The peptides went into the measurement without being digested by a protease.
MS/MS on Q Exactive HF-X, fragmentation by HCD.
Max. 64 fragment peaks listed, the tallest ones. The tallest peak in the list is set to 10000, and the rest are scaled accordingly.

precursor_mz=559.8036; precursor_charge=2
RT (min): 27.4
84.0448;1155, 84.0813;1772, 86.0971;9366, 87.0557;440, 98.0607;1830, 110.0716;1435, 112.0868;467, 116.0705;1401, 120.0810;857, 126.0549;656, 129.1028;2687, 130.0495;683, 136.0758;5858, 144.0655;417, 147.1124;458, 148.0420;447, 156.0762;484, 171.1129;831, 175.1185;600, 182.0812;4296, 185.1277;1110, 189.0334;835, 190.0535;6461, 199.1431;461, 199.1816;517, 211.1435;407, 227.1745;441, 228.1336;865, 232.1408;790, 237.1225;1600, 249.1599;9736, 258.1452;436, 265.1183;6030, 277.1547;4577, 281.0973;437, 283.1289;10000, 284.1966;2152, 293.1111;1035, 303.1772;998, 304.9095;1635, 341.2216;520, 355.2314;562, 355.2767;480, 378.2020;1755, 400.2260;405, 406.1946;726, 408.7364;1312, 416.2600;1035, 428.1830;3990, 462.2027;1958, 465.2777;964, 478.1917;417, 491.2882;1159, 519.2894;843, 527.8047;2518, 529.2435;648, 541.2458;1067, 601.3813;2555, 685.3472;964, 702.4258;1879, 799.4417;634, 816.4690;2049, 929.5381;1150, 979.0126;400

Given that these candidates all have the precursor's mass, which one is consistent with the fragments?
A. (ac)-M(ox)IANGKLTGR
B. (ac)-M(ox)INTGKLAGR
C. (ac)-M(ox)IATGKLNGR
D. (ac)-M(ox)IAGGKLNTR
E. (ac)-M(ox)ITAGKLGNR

B - (ac)-M(ox)INTGKLAGR.

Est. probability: 99%
Peaks accounted for:
86.0971: immonium L/I
190.0535: b1
601.3813: y6
527.8047: parent-CH4SO++
816.4690: y8
702.4258: y7
84.0813: immonium K-NH3
408.7364: y8++
929.5381: y9
416.2600: y4
303.1772: y3
465.2777: y9++
232.1408: y2
799.4417: y8-NH3
175.1185: y1
112.0868: immonium R-NH3
87.0557: immonium N
400.2260: y8-NH3++